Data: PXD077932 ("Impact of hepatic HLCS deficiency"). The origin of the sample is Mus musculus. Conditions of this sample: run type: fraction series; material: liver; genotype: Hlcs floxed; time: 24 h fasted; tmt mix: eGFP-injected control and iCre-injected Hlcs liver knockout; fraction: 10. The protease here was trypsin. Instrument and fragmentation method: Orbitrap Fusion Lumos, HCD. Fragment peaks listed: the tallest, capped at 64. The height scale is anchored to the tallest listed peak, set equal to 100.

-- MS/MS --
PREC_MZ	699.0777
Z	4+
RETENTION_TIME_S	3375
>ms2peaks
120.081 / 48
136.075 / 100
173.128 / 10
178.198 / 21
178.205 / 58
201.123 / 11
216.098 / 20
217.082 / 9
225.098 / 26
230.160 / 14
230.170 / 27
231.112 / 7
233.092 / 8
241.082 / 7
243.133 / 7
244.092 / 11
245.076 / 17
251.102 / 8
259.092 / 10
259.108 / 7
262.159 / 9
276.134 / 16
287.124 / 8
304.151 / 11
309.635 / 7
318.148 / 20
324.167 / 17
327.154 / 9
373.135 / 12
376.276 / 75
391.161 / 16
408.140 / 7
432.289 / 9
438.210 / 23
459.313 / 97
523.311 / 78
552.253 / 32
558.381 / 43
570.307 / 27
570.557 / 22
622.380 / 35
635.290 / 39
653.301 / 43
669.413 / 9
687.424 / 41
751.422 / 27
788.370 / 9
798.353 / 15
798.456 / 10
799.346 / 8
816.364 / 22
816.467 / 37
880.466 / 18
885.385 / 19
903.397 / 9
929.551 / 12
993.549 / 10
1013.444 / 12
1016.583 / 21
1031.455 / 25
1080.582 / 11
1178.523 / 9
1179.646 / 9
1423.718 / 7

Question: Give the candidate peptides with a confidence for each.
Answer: HSVNNTYSQFQDEYSLEEVM[+15.9949]K[+229.1629]
Reliability: 0.99
Competing matches: none found

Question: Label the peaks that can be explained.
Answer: 120.081 [imm F], 136.075 [imm Y], 173.128 [internal SL-CO], 201.123 [internal SL], 216.098 [internal NT], 217.082 [internal DE-CO], 225.098 [b2], 230.160 [y2-CH4SO^2], 230.170 [intact tag], 233.092 [internal YS-H2O], 241.082 [internal EE-H2O], 243.133 [internal LE], 244.092 [internal QD], 245.076 [internal DE], 251.102 [internal YS], 259.092 [internal EE], 262.159 [y2^2], 276.134 [internal QF], 318.148 [b6-H2O^2], 324.167 [b3], 327.154 [b6^2], 373.135 [internal QDE], 376.276 [y1], 391.161 [internal FQD], 408.140 [internal DEY], 438.210 [b4], 459.313 [y2-CH4SO], 523.311 [y2], 552.253 [b5], 558.381 [y3-CH4SO], 622.380 [y3], 635.290 [b6-H2O], 653.301 [b6], 687.424 [y4-CH4SO], 751.422 [y4], 788.370 [a7], 798.353 [b7-H2O], 816.364 [b7], 816.467 [y5-CH4SO], 880.466 [y5], 885.385 [b8-H2O], 903.397 [b8], 929.551 [y6-CH4SO], 993.549 [y6], 1013.444 [b9-H2O], 1016.583 [y7-CH4SO], 1031.455 [b9], 1080.582 [y7], 1178.523 [b10], 1179.646 [y8-CH4SO], 1423.718 [y10-CH4SO]

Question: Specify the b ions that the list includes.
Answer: b2, b3, b4, b5, b6, b7, b8, b9 and b10.

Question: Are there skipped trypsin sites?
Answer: No missed sites.